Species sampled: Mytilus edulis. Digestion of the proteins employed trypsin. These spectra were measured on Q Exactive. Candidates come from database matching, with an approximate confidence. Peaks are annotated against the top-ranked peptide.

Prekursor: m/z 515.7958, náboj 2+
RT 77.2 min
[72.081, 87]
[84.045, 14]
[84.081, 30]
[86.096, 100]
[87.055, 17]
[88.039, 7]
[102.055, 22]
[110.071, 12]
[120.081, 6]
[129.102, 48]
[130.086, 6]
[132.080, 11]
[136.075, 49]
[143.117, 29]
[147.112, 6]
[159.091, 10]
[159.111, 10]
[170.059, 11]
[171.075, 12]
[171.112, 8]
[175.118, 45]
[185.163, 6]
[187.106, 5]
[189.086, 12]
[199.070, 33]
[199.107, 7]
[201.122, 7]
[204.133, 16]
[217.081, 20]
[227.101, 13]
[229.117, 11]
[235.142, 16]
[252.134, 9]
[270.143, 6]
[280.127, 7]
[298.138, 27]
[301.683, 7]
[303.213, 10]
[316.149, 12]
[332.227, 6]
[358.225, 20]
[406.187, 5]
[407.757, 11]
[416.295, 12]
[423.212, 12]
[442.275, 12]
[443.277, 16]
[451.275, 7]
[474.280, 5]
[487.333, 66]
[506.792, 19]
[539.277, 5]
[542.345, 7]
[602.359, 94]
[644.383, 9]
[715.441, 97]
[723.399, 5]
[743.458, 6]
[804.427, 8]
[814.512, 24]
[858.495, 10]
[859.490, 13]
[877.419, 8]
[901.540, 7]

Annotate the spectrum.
{"86.096": "Imm-L/I", "715.441": "y6", "602.359": "y5", "72.081": "Imm-V", "487.333": "y4", "175.118": "y1", "199.070": "b2-H2O", "84.081": "Imm-K-NH3", "298.138": "b3-H2O", "814.512": "y7", "102.055": "a1", "358.225": "y6++", "217.081": "b2", "506.792": "prec-H2O++", "84.045": "Imm-E-H2O", "189.086": "a2", "416.295": "y3", "316.149": "b3", "407.757": "y7++", "229.117": "internal LD", "303.213": "y2", "159.111": "internal SV-CO", "451.275": "y8++", "301.683": "y5++", "201.122": "internal LD-CO", "88.039": "Imm-D", "901.540": "y8", "187.106": "internal SV"}

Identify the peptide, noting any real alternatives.
ESVLDALKR
Confidence: high, 99%

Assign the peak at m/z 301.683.
The ion observed at m/z 301.683 is y5++. It represents the last 5 residues (DALKR), charge 2+.

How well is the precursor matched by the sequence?
m/z calculated: 515.7982. Resulting error: -4.7 ppm.

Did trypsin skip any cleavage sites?
1: after K8.

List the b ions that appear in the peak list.
b2 and b3.